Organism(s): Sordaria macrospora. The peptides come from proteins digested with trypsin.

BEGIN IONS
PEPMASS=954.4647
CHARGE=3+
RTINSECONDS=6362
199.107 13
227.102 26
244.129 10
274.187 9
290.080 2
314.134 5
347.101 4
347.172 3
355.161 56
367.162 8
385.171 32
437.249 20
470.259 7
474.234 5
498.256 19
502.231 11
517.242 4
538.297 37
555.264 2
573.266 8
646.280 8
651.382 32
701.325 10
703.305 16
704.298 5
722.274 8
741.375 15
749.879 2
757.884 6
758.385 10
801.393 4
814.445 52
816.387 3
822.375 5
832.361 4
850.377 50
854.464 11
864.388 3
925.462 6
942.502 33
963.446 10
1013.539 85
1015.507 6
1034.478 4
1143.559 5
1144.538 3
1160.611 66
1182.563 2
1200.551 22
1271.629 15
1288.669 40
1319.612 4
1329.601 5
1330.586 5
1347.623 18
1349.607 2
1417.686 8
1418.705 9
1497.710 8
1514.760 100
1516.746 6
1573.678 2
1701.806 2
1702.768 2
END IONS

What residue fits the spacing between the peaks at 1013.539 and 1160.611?
It works out to 147.072, which fits phenylalanine (F) (residue mass 147.068).

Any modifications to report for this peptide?
Yes. On the peptide: cyclisation to pyroglutamate on the N-terminus and carbamidomethylation on C9.

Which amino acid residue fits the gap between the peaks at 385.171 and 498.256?
Spacing 113.085 -> leucine or isoleucine (L/I), residue mass 113.084.

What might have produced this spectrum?
(-17.03)-QTTAIKDLC(+57.02)EGFPEQFAQYLTYVR - confident

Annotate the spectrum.
int PE-CO	199.107
int PE	227.102
int KD	244.129
y2	274.187
int C(+57.02)E	290.080
b3	314.134
int C(+57.02)EG	347.101
int QFA	347.172
int PEQ	355.161
b4-H2O	367.162
b4	385.171
y3	437.249
a5	470.259
b5	498.256
int FPEQ	502.231
int KDLC(+57.02)	517.242
y4	538.297
int PEQFA	573.266
y5	651.382
int PEQFAQ	701.325
b7	741.375
y12^2	757.884
y12^2 isotope	758.385
y6	814.445
b8	854.464
y7	942.502
y8	1013.539
y9	1160.611
y19^2	1182.563
b11	1200.551
y10-NH3	1271.629
y10	1288.669
b12-H2O	1329.601
b12-NH3	1330.586
b12	1347.623
y12	1514.760

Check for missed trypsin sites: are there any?
Missed cleavage count: 1; located after K6.

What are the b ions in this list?
b3, b4, b5, b7, b8, b11 and b12.

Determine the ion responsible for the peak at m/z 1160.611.
The peak at m/z 1160.611 comes from y9, that is, the last 9 residues (FAQYLTYVR), charge 1+.